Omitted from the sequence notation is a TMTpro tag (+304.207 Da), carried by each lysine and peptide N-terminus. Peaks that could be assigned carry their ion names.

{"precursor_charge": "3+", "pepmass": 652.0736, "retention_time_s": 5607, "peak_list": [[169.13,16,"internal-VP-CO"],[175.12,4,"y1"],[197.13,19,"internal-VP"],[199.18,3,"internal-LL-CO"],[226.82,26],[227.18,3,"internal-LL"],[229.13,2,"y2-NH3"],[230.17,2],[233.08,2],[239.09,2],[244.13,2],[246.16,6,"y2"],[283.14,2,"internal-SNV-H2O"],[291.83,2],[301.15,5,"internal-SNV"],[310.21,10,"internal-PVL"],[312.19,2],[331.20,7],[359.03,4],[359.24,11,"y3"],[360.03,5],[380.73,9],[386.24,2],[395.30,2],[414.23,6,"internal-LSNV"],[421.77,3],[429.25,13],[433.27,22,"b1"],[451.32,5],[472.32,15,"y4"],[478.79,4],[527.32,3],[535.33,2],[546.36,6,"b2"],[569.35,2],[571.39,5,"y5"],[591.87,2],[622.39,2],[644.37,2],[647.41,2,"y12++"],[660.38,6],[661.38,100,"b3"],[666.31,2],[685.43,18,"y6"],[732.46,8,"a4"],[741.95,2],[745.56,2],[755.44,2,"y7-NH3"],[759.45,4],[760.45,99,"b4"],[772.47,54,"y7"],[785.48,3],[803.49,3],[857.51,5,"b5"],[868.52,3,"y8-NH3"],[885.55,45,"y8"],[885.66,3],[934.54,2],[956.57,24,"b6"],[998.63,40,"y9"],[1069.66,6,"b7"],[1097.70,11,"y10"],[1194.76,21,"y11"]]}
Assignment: QLDVPVLLSNVLIAR, 99%
Modified residues: only the fixed ones
Chemical formula: C83[13C]7H157N21[15N]2O24
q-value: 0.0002

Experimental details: Digested with trypsin. MS/MS acquired on Orbitrap Fusion Lumos.